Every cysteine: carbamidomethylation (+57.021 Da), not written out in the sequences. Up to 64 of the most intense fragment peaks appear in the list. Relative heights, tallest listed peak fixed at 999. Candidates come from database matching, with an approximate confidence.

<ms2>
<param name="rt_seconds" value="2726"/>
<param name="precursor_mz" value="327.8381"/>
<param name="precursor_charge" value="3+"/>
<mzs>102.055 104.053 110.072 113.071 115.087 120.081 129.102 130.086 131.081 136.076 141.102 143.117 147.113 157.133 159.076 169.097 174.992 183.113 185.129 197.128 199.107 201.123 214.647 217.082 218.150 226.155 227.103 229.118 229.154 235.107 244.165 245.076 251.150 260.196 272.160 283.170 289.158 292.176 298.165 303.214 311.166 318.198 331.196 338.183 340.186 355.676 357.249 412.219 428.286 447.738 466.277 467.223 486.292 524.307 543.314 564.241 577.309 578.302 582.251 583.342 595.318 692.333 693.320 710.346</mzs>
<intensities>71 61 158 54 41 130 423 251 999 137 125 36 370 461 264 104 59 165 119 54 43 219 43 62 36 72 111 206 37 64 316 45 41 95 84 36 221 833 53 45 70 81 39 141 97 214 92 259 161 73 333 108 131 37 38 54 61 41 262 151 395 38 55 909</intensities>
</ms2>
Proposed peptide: SALDEYRK
Reliability: 0.99
Runners-up: none close
Mods: none
Monoisotopic mass: 980.4927 Da
Precursor error: -0.2 ppm
Share of listed intensity explained: 64%
Bonds covered: 7 of 7
Protein match: Active regulator of SIRT1 (RPS19BP1, Q86WX3)
Protein positions: 58-65
Taxon: Homo sapiens
Order not fixed by the main ion series: none
Marked peaks: 147.113: y1 | 303.214: y2 | 466.277: y3 | 595.318: y4 | 298.165: y4^2 | 710.346: y5 | 355.676: y5^2 | 412.219: y6^2 | 447.738: y7^2 | 159.076: b2 | 272.160: b3 | 129.102: y1-18 | 130.086: y1-17 | 577.309: y4-18 | 289.158: y4-18^2 | 692.333: y5-18 | 693.320: y5-17 | 131.081: a2 | 244.165: a3 | 157.133: internal AL-28 | 185.129: internal AL | 201.123: internal LD-28 | 217.082: internal DE-28 | 229.118: internal LD | 245.076: internal DE | 564.241: internal DEYR | 102.055: imm E | 136.076: imm Y

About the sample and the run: This sample is of Homo sapiens origin. Experimental condition: material: colorectal tissue, microdissected cells (FFPE); clinical group: adenoma. Digestion protease: trypsin. The fragmentation method was HCD.